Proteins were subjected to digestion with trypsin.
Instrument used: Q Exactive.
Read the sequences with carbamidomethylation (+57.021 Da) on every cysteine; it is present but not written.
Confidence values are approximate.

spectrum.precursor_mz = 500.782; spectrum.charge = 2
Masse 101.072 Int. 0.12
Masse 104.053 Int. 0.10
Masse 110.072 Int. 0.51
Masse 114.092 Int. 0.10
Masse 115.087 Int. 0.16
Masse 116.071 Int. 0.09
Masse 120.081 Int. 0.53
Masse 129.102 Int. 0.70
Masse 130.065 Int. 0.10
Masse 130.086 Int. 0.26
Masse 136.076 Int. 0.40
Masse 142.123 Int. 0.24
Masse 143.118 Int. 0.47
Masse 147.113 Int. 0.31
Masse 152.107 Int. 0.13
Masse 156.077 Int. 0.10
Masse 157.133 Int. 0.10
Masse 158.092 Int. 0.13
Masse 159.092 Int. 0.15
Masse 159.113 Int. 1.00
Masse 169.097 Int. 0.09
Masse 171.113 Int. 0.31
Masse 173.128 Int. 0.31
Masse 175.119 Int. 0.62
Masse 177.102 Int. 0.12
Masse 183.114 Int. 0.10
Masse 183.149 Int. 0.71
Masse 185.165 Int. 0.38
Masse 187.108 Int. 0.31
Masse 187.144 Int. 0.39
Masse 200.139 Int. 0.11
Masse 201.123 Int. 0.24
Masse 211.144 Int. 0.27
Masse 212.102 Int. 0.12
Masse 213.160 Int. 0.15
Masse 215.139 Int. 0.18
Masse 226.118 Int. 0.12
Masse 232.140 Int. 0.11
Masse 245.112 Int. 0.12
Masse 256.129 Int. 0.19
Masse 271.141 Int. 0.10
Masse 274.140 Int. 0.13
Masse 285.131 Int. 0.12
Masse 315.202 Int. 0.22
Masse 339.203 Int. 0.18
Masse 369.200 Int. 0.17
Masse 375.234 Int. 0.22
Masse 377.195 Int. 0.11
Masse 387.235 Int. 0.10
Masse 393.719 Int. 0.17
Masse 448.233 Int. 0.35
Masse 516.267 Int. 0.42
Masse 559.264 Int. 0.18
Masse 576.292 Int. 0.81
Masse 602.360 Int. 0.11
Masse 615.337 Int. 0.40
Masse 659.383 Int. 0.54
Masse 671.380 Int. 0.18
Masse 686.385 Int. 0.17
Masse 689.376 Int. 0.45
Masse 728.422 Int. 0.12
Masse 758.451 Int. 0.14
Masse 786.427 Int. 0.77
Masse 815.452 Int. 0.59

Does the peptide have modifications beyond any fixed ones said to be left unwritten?
No, nothing to report.

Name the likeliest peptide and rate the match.
1. LTPLQAAMR, 99%

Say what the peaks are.
576.292 (y5) | 786.427 (y7) | 175.119 (y1) | 689.376 (y6) | 187.144 (a2) | 448.233 (y4) | 339.203 (int. PLQ) | 559.264 (y5-17) | 215.139 (b2) | 393.719 (y7^2+) | 158.092 (y1-17) | 101.072 (immonium Q) | 377.195 (y3) | 271.141 (int. QAA) | 104.053 (immonium M)